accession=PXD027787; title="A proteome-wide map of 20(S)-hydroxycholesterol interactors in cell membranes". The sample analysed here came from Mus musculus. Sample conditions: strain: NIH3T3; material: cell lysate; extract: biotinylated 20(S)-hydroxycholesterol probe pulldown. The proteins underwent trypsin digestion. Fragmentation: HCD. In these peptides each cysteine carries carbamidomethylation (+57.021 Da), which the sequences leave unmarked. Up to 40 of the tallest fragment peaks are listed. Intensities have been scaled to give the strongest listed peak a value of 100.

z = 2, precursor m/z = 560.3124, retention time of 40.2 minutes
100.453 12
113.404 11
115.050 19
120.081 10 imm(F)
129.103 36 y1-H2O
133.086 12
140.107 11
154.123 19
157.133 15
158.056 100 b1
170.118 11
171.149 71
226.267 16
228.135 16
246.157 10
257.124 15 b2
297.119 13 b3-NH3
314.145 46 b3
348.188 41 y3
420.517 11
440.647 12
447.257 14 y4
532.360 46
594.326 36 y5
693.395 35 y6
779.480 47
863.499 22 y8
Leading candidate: [+43.0058]-NVGLVFVNSK [fairly confident, 85%]; alternatively something unlisted [doubtful, 15%]
Modified residues: carbamylation on the N-terminus; Calculated monoisotopic mass: 1118.6084 Da; Residues whose order the peaks leave open: N8-K10